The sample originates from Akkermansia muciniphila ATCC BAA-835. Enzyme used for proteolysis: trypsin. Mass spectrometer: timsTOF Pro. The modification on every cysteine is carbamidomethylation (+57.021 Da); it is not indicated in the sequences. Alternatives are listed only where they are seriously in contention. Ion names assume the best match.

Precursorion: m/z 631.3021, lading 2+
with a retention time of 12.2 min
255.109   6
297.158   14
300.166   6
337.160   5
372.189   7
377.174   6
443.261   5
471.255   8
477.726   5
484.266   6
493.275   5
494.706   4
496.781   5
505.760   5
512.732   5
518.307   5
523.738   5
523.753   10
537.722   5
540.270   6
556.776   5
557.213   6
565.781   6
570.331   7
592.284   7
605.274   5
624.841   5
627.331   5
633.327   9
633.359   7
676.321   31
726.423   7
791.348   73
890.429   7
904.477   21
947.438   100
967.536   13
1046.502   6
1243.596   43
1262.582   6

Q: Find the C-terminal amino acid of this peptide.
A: Residue: arginine (R).

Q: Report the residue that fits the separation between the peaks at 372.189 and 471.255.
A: The gap amounts to 99.066; the matching residue is valine (V) at residue mass 99.068.

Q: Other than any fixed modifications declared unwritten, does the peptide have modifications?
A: Nope.

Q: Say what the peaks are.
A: 377.174 = y3, 605.274 = y5, 676.321 = y6, 791.348 = y7, 890.429 = y8, 947.438 = y9, 1046.502 = y10, 523.753 = y10²⁺, 372.189 = b5, 471.255 = b6, 297.158 = b4-H2O, 443.261 = a6

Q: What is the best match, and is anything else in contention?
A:
1. GGTVGVDADLSDR: 99%

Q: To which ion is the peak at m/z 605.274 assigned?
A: The ion at m/z 605.274 is y5, corresponding to the last 5 residues (DLSDR), charge 1+.